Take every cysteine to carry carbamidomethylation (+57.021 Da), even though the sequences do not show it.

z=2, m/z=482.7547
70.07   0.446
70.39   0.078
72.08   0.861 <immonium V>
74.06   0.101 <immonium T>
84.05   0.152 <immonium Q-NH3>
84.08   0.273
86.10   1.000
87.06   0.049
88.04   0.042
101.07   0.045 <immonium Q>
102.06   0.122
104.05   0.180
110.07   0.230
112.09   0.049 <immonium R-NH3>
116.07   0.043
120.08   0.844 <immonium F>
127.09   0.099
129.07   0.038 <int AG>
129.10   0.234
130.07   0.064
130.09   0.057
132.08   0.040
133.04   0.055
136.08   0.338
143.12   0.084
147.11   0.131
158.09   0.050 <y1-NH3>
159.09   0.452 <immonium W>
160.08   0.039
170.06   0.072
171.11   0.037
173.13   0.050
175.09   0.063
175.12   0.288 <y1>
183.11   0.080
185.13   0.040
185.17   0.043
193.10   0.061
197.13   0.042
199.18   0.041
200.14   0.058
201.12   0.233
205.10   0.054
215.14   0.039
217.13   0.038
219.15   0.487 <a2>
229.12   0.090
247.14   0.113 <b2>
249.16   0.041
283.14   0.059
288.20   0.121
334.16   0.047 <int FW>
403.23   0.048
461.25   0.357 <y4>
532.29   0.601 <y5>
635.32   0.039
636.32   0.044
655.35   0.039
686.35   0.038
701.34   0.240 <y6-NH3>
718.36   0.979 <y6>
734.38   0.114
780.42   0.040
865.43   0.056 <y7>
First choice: VFWAGQTR, 0.98
Calculated mass: 963.4926 Da
Matched intensity: 52%
Cleavages seen: 5 of 7
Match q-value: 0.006
Source protein: AAA family ATPase (HWQ14_04655, A0A7H8UBZ5)
Taxon: Enterobacter cloacae

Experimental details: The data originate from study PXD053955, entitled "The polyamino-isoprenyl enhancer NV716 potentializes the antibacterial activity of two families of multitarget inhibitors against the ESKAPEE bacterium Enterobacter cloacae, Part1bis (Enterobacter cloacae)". The sample was prepared from Enterobacter cloacae. Conditions of this sample: strain: ATCC 23355; material: cell lysate; extract: streptavidin enrichment of click-labelled proteins. Peptides were produced with trypsin as the protease. The mass spectrometer was Q Exactive Plus. These are deconvoluted peaks, so an ion of higher charge, the precursor included, can appear at its 1+ m/z.